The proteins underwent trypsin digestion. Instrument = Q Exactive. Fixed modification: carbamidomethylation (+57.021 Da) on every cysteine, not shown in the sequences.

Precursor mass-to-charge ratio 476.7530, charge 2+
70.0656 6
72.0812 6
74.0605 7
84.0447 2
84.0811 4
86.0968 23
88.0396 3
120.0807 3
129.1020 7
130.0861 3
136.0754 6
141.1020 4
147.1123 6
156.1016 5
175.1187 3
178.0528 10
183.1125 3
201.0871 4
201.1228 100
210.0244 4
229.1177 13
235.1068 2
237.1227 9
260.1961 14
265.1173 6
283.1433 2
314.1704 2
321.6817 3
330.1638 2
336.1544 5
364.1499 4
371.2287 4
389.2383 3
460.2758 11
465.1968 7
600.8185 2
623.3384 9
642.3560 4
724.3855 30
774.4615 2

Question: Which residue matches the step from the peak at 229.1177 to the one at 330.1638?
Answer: The gap equals 101.0461 and corresponds to threonine (T), which has a residue mass of 101.0477.

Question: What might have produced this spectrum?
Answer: DITYAELK
Estimated confidence: very high

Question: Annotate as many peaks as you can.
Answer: 74.0605: Imm-T; 84.0447: Imm-E-H2O; 84.0811: Imm-K-NH3; 86.0968: Imm-L/I; 88.0396: a1; 129.1020: y1-H2O; 130.0861: y1-NH3; 136.0754: Imm-Y; 147.1123: y1; 201.0871: internal AE; 201.1228: a2; 229.1177: b2; 235.1068: internal YA; 237.1227: internal TY-CO; 260.1961: y2; 265.1173: internal TY; 314.1704: internal AEL; 330.1638: b3; 336.1544: internal TYA; 364.1499: internal YAE; 371.2287: y3-H2O; 389.2383: y3; 460.2758: y4; 465.1968: internal TYAE; 623.3384: y5; 724.3855: y6

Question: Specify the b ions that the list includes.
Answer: b2 and b3.

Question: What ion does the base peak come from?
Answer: The signal at m/z 201.1228 corresponds to a2, namely the first 2 residues (DI), charge 1+, minus CO.